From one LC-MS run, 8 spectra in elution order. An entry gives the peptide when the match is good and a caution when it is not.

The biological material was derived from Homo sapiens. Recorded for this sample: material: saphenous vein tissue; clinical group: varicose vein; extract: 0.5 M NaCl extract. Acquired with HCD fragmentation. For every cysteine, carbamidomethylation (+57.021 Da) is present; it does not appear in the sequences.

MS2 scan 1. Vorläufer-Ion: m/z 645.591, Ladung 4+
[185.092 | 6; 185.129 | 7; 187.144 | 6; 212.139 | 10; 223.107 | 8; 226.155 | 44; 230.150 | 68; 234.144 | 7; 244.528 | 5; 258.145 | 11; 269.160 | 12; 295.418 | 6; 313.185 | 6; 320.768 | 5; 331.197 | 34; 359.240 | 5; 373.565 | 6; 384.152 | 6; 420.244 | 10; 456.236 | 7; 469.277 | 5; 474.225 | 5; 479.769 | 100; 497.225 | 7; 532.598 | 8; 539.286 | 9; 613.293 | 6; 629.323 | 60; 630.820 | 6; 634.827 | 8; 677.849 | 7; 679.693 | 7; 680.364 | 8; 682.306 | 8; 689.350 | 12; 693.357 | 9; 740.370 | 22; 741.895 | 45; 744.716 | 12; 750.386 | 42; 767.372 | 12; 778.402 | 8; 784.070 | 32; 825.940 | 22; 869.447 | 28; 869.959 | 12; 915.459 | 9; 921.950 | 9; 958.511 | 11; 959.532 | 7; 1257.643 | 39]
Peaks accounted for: {"234.144": "y2+ +SK", "420.244": "y4+ +VS", "689.350": "y7+ +PGD", "479.769": "y9++ +LR", "1257.643": "y12+ +PSD", "629.323": "y12++", "741.895": "y14++ +PK", "825.940": "y16++ +PA", "679.693": "y20+++", "750.386": "y22+++ +PD", "784.070": "y23+++ +T", "230.150": "b2+ +TK", "331.197": "b3+ +T", "212.139": "b2-H2O+", "313.185": "b3-H2O+", "456.236": "b9-H2O++", "185.092": "SP internal", "226.155": "PK internal", "384.152": "PDGN internal"}
First choice: TKTPDGNKSPAPKPSDLRPGDVSSK [fairly high]
Modifications: none
Elemental formula: C109H183N33O39
Cleavages seen: 10 of 24

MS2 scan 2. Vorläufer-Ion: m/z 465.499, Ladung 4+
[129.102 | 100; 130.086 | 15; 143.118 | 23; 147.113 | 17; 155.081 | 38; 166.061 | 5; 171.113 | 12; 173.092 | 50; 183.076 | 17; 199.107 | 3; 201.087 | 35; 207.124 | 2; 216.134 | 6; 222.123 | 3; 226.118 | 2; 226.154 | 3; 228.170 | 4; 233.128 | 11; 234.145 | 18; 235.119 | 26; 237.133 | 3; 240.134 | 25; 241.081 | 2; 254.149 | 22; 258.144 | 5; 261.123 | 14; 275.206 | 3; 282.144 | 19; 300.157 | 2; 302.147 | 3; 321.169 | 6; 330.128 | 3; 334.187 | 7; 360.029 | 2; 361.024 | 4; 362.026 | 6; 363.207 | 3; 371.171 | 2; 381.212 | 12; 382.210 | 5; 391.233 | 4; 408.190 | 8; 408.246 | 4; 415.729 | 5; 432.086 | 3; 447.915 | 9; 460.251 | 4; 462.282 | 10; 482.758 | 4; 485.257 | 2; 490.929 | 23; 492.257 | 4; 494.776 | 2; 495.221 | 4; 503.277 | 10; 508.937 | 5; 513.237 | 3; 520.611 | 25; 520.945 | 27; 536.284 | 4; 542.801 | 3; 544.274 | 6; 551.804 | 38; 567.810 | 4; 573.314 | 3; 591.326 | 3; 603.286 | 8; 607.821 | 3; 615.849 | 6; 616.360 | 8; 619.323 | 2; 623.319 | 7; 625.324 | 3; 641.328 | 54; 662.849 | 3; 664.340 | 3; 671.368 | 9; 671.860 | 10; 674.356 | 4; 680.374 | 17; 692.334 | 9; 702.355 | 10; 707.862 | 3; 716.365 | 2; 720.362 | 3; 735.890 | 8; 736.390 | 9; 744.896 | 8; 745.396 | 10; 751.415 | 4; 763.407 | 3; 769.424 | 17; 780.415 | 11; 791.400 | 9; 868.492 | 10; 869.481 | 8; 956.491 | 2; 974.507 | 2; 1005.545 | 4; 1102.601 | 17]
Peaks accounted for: {"147.113": "y1+ +K", "234.145": "y2+ +S", "381.212": "y3+ +F", "544.274": "y4+ +Y", "641.328": "y5+ +P", "321.169": "y5++", "769.424": "y6+ +K", "868.492": "y7+ +V", "1005.545": "y8+ +H", "503.277": "y8++", "1102.601": "y9+ +P", "551.804": "y9++", "615.849": "y10++ +K", "680.374": "y11++ +E", "744.896": "y12++ +E", "780.415": "y13++ +A", "520.611": "y13+++", "201.087": "b2+ +EA", "300.157": "b3+ +V", "129.102": "y1-H2O+", "130.086": "y1-NH3+", "216.134": "y2-H2O+", "363.207": "y3-H2O+", "623.319": "y5-H2O+", "751.415": "y6-H2O+", "542.801": "y9-H2O++", "671.368": "y11-H2O++", "671.860": "y11-NH3++", "735.890": "y12-H2O++", "736.390": "y12-NH3++", "183.076": "b2-H2O+", "282.144": "b3-H2O+", "173.092": "a2+", "143.118": "AV-CO internal", "171.113": "AV internal", "207.124": "PH-CO internal", "226.154": "KP internal", "228.170": "VK internal", "233.128": "PY-CO internal", "235.119": "PH internal", "237.133": "HV internal", "240.134": "EK-H2O internal", "258.144": "EK internal", "261.123": "PY internal", "330.128": "AEE internal", "334.187": "PHV internal", "408.190": "PYF internal", "462.282": "KPHV internal", "492.257": "EKPH internal", "495.221": "PYFS internal", "536.284": "KPYF internal", "520.945": "y13+++ 13C", "745.396": "y12++ 13C"}
First choice: EAVAEEKPHVKPYFSK [high]
Modifications: none
Elemental formula: C86H131N21O25
Cleavages seen: 14 of 15

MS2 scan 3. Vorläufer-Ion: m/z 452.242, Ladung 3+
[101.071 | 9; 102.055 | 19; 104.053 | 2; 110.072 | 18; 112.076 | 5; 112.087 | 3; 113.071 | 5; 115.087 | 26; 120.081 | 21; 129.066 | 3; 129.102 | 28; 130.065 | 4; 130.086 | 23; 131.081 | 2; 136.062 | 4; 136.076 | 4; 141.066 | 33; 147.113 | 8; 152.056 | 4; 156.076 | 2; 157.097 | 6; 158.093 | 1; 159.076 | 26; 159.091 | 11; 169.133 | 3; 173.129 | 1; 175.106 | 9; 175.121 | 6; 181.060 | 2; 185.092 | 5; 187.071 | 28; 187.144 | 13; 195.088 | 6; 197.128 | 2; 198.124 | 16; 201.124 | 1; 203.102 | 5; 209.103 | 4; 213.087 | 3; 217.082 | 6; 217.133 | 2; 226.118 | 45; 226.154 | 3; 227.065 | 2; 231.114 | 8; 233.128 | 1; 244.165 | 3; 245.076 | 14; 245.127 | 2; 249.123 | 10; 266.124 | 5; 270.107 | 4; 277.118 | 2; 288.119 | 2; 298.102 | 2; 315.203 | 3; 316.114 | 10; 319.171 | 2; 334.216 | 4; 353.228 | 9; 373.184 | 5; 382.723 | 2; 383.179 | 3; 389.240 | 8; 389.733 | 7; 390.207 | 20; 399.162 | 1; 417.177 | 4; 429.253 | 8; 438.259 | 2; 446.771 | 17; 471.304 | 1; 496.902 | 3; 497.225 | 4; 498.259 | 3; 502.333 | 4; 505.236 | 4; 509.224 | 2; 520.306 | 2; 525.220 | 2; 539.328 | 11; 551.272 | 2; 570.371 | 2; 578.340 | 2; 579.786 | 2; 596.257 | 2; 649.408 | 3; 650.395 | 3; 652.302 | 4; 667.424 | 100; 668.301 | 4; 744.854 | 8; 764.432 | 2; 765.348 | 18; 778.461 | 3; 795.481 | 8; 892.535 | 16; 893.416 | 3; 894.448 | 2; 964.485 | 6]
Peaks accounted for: {"147.113": "y1+ +K", "315.203": "y3+ +PA", "471.304": "y4+ +R", "570.371": "y5+ +V", "667.424": "y6+ +P", "334.216": "y6++", "795.481": "y7+ +Q", "892.535": "y8+ +P", "446.771": "y8++", "520.306": "y9++ +F", "187.071": "b2+ +AD", "316.114": "b3+ +E", "129.102": "y1-H2O+", "130.086": "y1-NH3+", "201.124": "y2-NH3+", "650.395": "y6-NH3+", "778.461": "y7-NH3+", "389.733": "y7-NH3++", "438.259": "y8-NH3++", "298.102": "b3-H2O+", "159.076": "a2+", "288.119": "a3+", "353.228": "PVR internal", "373.184": "FPQ internal", "578.340": "PQPVR internal", "101.071": "imm. Q", "102.055": "imm. E", "112.087": "imm. R-NH3", "120.081": "imm. F"}
First choice: ADEFPQPVRPAK [high]
Modifications: none
Elemental formula: C61H95N17O18
Cleavages seen: 9 of 11

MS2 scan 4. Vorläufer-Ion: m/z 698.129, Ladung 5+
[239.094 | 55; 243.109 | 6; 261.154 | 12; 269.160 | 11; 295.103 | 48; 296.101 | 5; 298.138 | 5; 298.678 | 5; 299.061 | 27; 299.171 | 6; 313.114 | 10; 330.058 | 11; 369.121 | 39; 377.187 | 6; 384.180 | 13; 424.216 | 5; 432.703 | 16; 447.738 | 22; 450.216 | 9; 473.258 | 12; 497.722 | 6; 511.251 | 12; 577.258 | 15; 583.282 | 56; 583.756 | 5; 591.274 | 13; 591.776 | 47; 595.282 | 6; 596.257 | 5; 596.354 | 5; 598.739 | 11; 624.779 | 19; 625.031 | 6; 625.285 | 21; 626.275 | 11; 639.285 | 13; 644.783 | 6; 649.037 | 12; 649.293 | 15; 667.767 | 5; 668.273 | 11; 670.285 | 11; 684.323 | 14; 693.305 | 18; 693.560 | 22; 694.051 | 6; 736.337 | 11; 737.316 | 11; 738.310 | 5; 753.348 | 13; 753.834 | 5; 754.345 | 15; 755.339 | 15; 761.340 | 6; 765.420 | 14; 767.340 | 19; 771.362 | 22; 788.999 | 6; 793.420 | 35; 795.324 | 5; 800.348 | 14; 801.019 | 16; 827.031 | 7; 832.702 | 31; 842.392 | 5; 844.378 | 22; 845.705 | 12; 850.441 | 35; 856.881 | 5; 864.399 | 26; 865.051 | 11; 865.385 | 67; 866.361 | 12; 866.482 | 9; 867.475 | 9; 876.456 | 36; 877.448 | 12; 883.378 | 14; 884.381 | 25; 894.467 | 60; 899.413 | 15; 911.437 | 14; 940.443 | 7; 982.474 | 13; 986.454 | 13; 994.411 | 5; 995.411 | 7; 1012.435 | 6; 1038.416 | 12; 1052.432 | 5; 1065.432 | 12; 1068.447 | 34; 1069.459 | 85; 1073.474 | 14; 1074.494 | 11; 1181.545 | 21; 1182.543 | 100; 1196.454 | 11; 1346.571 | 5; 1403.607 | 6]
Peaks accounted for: {"269.160": "y2+ +HL", "684.323": "y6+", "771.362": "y7+ +S", "842.392": "y8+ +A", "899.413": "y9+ +G", "450.216": "y9++", "986.454": "y10+ +S", "1073.474": "y11+ +S", "1346.571": "y14+ +SGE", "1403.607": "y15+ +G", "865.385": "y18++ +PQT", "577.258": "y18+++", "800.348": "y24+++", "832.702": "y25+++ +P", "865.051": "y26+++ +P", "583.282": "b5+", "793.420": "b7+ +PL", "894.467": "b8+ +T", "447.738": "b8++", "753.348": "y7-H2O+", "754.345": "y7-NH3+", "377.187": "y7-H2O++", "693.305": "y15-H2O++", "856.881": "y18-NH3++", "876.456": "b8-H2O+", "877.448": "b8-NH3+", "765.420": "a7+", "298.138": "PAE internal", "639.285": "PPSYGH internal"}
First choice: ERPAEPLTPPPSYGHQPQTGSGESSGASGDKDHL [fairly high]
Modifications: none
Elemental formula: C147H224N44O55
Cleavages seen: 15 of 33

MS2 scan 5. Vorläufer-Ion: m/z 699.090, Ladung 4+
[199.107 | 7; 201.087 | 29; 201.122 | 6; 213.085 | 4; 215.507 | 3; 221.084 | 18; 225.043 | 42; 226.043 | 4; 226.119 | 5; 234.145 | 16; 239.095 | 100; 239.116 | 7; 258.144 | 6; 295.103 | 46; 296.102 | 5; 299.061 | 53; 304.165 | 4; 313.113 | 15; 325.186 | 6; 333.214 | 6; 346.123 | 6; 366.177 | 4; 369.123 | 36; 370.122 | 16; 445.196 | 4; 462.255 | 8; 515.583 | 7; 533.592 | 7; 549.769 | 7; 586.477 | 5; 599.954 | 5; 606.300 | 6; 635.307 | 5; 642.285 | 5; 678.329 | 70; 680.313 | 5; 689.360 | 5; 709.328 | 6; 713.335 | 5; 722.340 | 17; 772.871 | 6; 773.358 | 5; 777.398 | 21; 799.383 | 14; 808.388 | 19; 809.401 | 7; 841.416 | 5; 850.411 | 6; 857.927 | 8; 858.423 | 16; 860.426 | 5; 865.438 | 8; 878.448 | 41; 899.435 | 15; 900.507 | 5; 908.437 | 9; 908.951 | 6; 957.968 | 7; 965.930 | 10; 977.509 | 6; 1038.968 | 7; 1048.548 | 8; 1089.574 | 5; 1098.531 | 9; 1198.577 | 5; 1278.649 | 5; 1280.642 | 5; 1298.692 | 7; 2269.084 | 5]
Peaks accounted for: {"234.145": "y2+ +SK", "333.214": "y3+ +V", "462.255": "y4+ +E", "678.329": "y6+ +SE", "777.398": "y7+ +V", "878.448": "y8+ +T", "977.509": "y9+ +V", "1048.548": "y10+ +A", "1278.649": "y12+ +ET", "772.871": "y14++ +EH", "515.583": "y14+++", "957.968": "y17++ +EKL", "201.087": "b2+ +AE", "635.307": "b6+", "860.426": "y8-H2O+", "346.123": "SEE internal", "445.196": "VSEE internal"}
First choice: AEPTHVN[Deamidated]EEKLEHETAVTVSEEVSK [medium]; alternatively AEPTHVNEEKLEHETAVTVSEEVSK at M+1 [very low]

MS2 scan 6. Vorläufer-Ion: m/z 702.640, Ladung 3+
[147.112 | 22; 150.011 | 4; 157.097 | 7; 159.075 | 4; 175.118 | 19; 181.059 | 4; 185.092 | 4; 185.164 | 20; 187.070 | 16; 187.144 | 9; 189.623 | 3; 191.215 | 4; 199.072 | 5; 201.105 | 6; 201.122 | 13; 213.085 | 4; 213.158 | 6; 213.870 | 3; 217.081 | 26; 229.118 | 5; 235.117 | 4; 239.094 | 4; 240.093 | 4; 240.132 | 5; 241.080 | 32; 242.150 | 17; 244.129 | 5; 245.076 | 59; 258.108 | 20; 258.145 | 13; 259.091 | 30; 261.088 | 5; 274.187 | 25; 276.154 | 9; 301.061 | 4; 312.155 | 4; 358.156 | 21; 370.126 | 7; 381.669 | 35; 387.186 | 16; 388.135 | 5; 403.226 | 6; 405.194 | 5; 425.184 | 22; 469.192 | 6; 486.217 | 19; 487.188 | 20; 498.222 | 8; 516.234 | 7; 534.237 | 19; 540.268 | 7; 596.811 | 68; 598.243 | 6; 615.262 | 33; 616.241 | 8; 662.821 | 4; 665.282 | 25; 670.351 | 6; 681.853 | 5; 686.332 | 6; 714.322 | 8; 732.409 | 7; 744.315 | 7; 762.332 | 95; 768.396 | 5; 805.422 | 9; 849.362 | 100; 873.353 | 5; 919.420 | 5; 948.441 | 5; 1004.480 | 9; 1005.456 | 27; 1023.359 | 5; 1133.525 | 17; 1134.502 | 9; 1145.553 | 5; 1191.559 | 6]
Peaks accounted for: {"147.112": "y1+ +K", "276.154": "y2+ +E", "405.194": "y3+ +E", "534.237": "y4+ +E", "665.282": "y5+ +M", "762.332": "y6+ +P", "381.669": "y6++", "849.362": "y7+ +S", "425.184": "y7++", "948.441": "y8+ +V", "1005.456": "y9+ +G", "1134.502": "y10+ +E", "245.076": "b2+ +DE", "358.156": "b3+ +I", "486.217": "b4+ +Q", "615.262": "b5+ +E", "714.322": "b6+ +V", "258.145": "y2-H2O+", "387.186": "y3-H2O+", "516.234": "y4-H2O+", "744.315": "y6-H2O+", "469.192": "b4-NH3+", "598.243": "b5-NH3+", "217.081": "a2+", "686.332": "a6+", "157.097": "GV internal", "159.075": "EG-CO internal", "185.092": "SP internal", "187.070": "EG internal", "201.122": "EV-CO internal", "229.118": "EV internal", "241.080": "EE-H2O internal", "242.150": "IQ internal", "244.129": "GVS internal", "258.108": "QE internal", "259.091": "EE internal", "261.088": "ME internal", "370.126": "EEE-H2O internal", "388.135": "EEE internal"}
First choice: DEIQEVEEEGVSPMEEEK [high]
Modifications: none
Elemental formula: C86H136N20O39S
Cleavages seen: 15 of 17

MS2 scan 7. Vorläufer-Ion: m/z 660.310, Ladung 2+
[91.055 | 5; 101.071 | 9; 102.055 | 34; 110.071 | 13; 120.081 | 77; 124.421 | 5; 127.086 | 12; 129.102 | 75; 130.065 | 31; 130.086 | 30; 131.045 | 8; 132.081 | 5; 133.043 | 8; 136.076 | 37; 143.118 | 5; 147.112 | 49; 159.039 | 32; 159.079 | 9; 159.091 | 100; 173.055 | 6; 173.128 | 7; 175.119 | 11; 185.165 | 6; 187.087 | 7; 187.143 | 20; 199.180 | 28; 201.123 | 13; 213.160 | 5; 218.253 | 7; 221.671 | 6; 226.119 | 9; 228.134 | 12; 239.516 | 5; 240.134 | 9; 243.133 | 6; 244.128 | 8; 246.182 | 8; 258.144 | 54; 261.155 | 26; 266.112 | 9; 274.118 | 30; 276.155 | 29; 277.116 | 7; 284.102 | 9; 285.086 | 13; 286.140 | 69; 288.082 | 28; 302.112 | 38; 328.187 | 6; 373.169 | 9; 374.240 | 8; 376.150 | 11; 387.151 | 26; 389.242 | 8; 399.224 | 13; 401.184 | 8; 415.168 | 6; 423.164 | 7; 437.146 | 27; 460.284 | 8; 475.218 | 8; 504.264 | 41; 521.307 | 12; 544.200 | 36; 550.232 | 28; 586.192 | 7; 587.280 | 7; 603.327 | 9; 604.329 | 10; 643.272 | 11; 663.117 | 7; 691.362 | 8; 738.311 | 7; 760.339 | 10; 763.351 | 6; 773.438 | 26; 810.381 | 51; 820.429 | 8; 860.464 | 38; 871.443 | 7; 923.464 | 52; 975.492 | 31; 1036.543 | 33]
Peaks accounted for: {"147.112": "y1+ +K", "276.155": "y2+ +E", "389.242": "y3+ +I", "504.264": "y4+ +D", "603.327": "y5+ +V", "773.438": "y7+ +GL", "860.464": "y8+ +S", "975.492": "y9+ +D", "159.039": "b1+ +[Carbamyl]-D", "129.102": "y1-H2O+", "130.086": "y1-NH3+", "258.144": "y2-H2O+", "586.192": "b5-H2O+", "131.045": "a1+", "328.187": "LVD internal", "373.169": "DSGL internal", "102.055": "imm. E", "159.091": "imm. W"}
First choice: [Carbamyl]-DWDSGLVDIEK [high]
Modifications: carbamylation on the N-terminus
Elemental formula: C57H86N14O22
Cleavages seen: 9 of 10

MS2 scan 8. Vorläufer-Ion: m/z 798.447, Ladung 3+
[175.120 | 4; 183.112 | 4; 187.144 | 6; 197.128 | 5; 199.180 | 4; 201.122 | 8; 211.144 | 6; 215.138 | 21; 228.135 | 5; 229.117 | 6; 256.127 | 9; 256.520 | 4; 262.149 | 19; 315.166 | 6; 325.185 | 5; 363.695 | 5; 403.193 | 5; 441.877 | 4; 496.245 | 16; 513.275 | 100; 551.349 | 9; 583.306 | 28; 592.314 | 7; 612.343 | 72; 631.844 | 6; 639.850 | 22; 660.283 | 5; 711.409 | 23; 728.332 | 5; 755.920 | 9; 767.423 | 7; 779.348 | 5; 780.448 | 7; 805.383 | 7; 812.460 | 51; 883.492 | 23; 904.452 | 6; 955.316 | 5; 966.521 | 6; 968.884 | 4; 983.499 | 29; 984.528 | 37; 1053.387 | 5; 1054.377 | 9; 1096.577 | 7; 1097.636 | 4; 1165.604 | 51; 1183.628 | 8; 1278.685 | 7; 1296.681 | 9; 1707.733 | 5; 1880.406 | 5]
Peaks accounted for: {"175.120": "y1+ +R", "513.275": "y5+", "612.343": "y6+ +V", "711.409": "y7+ +V", "812.460": "y8+ +T", "883.492": "y9+ +A", "984.528": "y10+ +T", "1097.636": "y11+ +L", "211.144": "b2+ +IP", "551.349": "b5+ +INI", "767.423": "b7+ +SE", "983.499": "b9+ +TD", "1096.577": "b10+ +L", "1183.628": "b11+ +S", "1296.681": "b12+ +L", "496.245": "y5-NH3+", "966.521": "y10-H2O+", "1165.604": "b11-H2O+", "1278.685": "b12-H2O+", "183.112": "IS-H2O internal", "187.144": "LT-CO internal", "197.128": "VP internal", "201.122": "IS internal", "215.138": "LT internal", "228.135": "IN internal", "229.117": "DL internal", "315.166": "NIS internal", "325.185": "PIN internal"}
First choice: IPINISETDLSLLTATVVPPSGR [high]
Modifications: none
Elemental formula: C106H181N27O35
Cleavages seen: 14 of 22